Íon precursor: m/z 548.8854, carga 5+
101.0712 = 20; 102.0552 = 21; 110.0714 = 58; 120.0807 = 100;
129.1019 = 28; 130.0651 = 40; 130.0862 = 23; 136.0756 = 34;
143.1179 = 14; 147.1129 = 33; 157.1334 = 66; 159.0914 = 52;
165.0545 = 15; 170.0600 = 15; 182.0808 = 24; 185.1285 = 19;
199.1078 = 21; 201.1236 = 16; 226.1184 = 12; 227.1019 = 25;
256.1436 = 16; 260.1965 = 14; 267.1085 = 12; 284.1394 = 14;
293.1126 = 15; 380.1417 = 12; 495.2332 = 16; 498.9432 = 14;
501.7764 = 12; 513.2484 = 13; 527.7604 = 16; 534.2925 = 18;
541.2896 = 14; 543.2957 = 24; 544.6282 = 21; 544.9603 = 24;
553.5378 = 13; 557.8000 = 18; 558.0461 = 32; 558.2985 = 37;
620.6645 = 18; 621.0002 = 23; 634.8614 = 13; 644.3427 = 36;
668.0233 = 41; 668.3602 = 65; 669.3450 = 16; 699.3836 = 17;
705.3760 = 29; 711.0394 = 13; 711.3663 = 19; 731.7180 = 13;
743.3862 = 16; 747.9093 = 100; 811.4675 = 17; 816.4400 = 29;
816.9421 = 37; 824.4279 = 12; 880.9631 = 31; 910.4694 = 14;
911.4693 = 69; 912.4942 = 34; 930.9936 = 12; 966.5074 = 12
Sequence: AGPWTPEAAVEHPEAVRQLHREFL
Confidence: 0.90
Also possible: none found
Mods: none; Theoretical neutral mass: 2739.3881 Da; Error: +0.9 ppm; Bonds covered: 11 of 23; Protein: Betaine--homocysteine S-methyltransferase 1 (BHMT, Q93088); Residues: 41-64; Neutral mass: 2739.391 Da
Fragment ions: a2 101.0712; imm E 102.0552; imm H 110.0714; imm F 120.0807; imm W 159.0914; b3 226.1184; b5-H2O 495.2332; y12(3+) 498.9432; b5 513.2484; y13(3+) 544.6282; y13(3+) isotope 544.9603; y15(3+) 620.6645; y15(3+) isotope 621.0002; y10(2+) 634.8614; y16(3+) 644.3427; y17(3+) 668.0233; y17(3+) isotope 668.3602; y11(2+) 699.3836; y18(3+) 711.0394; y19(3+) 743.3862; y12(2+) 747.9093; y13(2+) 816.4400; y13(2+) isotope 816.9421; y14(2+) 880.9631

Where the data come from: The sample was taken from Homo sapiens. Recorded for this sample: method: Q Exactive, LC-MS/MS. These are HCD spectra.